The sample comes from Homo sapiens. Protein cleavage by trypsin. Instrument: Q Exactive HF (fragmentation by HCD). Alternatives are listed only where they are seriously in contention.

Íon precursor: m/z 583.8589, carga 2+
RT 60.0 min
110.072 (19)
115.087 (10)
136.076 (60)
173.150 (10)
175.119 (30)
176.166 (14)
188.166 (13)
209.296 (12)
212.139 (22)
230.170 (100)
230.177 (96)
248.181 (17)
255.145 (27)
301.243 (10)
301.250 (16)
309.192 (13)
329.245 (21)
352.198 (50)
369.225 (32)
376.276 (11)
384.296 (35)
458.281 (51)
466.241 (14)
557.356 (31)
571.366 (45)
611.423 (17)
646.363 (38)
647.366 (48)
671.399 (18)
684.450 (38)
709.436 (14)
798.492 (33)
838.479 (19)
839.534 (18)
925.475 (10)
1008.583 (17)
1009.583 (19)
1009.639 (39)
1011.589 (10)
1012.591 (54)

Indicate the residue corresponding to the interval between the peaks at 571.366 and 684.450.
Measured gap 113.084 versus residue mass 113.084: a match to leucine or isoleucine (L/I).

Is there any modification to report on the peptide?
Yes, specifically a TMT 6/10/11-plex tag on the N-terminus.

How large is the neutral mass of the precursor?
Subtract 1.00728 from the m/z and multiply the result by 2: 1165.703 Da.

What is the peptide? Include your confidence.
#1 [TMT6plex]-VEILNPPR [99%]

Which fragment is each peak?
175.119 is y1, 369.225 is y3, 709.436 is y6, 838.479 is y7, 458.281 is b2, 571.366 is b3, 684.450 is b4, 798.492 is b5, 255.145 is y2-NH3, 352.198 is y3-NH3, 466.241 is y4-NH3, 301.243 is a1, 230.170 is intact tag

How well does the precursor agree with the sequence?
The error is +0.9 ppm relative to the theoretical m/z of 583.8584.

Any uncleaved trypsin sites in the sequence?
No missed cleavages.